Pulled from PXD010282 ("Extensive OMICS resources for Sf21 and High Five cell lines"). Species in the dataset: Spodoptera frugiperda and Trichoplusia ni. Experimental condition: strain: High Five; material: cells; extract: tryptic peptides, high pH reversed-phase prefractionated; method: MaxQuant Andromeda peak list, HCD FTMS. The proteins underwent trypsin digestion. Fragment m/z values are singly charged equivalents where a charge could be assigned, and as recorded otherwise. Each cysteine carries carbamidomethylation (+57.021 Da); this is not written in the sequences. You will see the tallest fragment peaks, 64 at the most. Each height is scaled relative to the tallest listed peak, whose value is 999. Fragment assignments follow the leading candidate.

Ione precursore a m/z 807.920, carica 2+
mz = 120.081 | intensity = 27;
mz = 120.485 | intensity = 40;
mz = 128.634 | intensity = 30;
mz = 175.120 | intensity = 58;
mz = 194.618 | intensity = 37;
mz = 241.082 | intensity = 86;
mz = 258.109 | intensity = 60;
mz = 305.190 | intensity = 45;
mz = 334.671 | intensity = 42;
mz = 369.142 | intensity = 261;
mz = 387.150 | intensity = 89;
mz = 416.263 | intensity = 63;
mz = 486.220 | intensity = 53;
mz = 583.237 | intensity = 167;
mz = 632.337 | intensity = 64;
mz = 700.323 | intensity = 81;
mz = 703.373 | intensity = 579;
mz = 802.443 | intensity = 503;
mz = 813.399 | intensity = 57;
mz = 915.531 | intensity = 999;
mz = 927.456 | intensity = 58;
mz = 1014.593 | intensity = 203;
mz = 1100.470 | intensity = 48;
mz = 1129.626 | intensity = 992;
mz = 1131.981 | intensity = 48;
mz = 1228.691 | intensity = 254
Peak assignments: y1 at 175.120 | y4 at 416.263 | y6 at 632.337 | y7 at 703.373 | y8 at 802.443 | y9 at 915.531 | y10 at 1014.593 | y11 at 1129.626 | y12 at 1228.691 | b3 at 387.150 | b4 at 486.220 | b6 at 700.323 | b7 at 813.399 | b2-H2O at 241.082 | b3-H2O at 369.142 | b5-H2O at 583.237 | internal EQ at 258.109
Assignment: EEQVDVLVATDVAAR
P(correct): 0.99
Could also be: none
Chemical formula: C68H115N19O26 | Calculated monoisotopic mass: 1613.8261 Da | Intensity explained: 92% | Precursor neutral mass: 1613.825 Da